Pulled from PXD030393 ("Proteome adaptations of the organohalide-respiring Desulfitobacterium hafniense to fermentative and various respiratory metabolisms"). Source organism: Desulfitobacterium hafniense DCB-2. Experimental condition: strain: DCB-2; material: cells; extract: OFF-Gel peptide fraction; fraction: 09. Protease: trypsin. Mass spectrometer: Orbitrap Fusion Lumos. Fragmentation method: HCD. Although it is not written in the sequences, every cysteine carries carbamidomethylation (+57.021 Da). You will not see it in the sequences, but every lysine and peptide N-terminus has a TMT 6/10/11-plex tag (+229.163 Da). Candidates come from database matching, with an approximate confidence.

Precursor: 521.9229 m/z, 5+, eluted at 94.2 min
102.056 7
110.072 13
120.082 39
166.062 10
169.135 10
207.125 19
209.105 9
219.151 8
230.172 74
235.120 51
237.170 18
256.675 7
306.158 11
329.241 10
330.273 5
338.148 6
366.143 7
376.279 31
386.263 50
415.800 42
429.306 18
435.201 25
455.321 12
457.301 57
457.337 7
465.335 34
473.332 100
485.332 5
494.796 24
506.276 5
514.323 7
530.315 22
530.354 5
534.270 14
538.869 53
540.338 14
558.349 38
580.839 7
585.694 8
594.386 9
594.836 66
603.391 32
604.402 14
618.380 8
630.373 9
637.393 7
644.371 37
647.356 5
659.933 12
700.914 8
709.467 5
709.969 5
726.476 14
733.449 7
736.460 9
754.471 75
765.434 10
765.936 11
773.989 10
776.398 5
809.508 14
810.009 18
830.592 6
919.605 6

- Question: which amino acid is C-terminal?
  K = lysine.

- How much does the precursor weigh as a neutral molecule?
  It is 2604.578 Da, since (m/z − 1.00728) × 5 gives that value.

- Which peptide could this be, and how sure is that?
  VGATPVPHAEVLEFVKPK
How sure: 99%

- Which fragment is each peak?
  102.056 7 imm E
110.072 13 imm H
120.082 39 imm F
166.062 10 unknown
169.135 10 unknown
207.125 19 internal PH-CO
209.105 9 internal HA
219.151 8 unknown
230.172 74 cleaved tag
235.120 51 internal PH
237.170 18 y2^2
256.675 7 unknown
306.158 11 internal PHA
329.241 10 b1
330.273 5 unknown
338.148 6 internal HAE
366.143 7 unknown
376.279 31 y1
386.263 50 b2
415.800 42 y3^2
429.306 18 a3
435.201 25 internal PHAE
455.321 12 y2-H2O
457.301 57 b3
457.337 7 internal VK
465.335 34 y4^2
473.332 100 y2
485.332 5 unknown
494.796 24 b8^2
506.276 5 unknown
514.323 7 unknown
530.315 22 b9^2
530.354 5 y5-NH3^2
534.270 14 internal PHAEV
538.869 53 y5^2
540.338 14 b4-H2O
558.349 38 b4
580.839 7 unknown
585.694 8 y11^3
594.386 9 y6-H2O^2
594.836 66 b10^2
603.391 32 y6^2
604.402 14 internal FVK
618.380 8 unknown
630.373 9 unknown
637.393 7 b5-H2O
644.371 37 b11^2
647.356 5 internal PHAEVL
659.933 12 y7^2
700.914 8 b12^2
709.467 5 y8^2
709.969 5 y8^2 M+1
726.476 14 a6
733.449 7 internal EFVK
736.460 9 b6-H2O
754.471 75 b6
765.434 10 b13^2
765.936 11 b13^2 M+1
773.989 10 y9^2
776.398 5 unknown
809.508 14 y10^2
810.009 18 y10^2 M+1
830.592 6 y3
919.605 6 unknown

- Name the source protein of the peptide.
  Lipoprotein (Dhaf_1485, B8FP12), residues 47 to 64.

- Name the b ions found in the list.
  b1, b2, b3, b4, b6, b8, b9, b10, b11, b12 and b13.

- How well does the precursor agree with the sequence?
  Using the theoretical m/z of 521.9195, one obtains an error of +6.5 ppm.